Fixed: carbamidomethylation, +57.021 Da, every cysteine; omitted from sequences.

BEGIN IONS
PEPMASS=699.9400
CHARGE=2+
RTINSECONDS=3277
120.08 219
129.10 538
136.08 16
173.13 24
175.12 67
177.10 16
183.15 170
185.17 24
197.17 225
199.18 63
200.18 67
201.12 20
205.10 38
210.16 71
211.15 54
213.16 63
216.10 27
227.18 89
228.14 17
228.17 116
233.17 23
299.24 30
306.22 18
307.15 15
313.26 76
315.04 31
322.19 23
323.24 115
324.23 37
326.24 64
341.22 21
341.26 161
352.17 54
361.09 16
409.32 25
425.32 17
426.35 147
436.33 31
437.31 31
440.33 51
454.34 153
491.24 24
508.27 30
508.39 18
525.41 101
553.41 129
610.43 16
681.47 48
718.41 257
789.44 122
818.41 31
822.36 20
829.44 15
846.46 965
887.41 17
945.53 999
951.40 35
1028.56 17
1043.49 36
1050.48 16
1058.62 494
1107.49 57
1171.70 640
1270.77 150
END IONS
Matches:
- KVLIVGAPIWFR (0.99)
PTMs: none; Mass error: +7.7 ppm; Bonds covered: 10 of 11; Protein: Tyrosine-protein phosphatase non-receptor type 9 (PTPN9, P43378); Organism: Homo sapiens; Measured neutral mass: 1397.865 Da
Annotated peaks: {"y8": 945.53, "y7": 846.46, "y10": 1171.70, "y9": 1058.62, "y5": 718.41, "F immonium": 120.08, "b3": 341.26, "b4": 454.34, "y11": 1270.77, "a4": 426.35, "b5": 553.41, "y6": 789.44, "b2": 228.17, "b3-H2O": 323.24, "a5": 525.41, "int LI": 227.18, "a3": 313.26, "b2-H2O": 210.16, "y1": 175.12, "a2": 200.18, "int VLI": 326.24, "int LI-CO": 199.18, "int VL": 213.16, "b2-NH3": 211.15, "b7": 681.47, "b3-NH3": 324.23, "b4-NH3": 437.31, "b4-H2O": 436.33, "y3": 508.27, "y3-NH3": 491.24, "int VL-CO": 185.17, "y2": 322.19, "int IVGA": 341.22, "int VGA": 228.14, "int VLIV": 425.32, "b6": 610.43, "y7-NH3": 829.44}
Looks chimeric with: FGFLTVTNLGVENM[+15.9949]NHYK/3 at m/z 700.68, with b2 205.10, b3 352.17, y6 822.36, y7 951.40, y8 1050.48, y9 1107.49

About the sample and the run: Source species: Homo sapiens. Digestion of the proteins employed trypsin. The spectra were recorded with HCD fragmentation.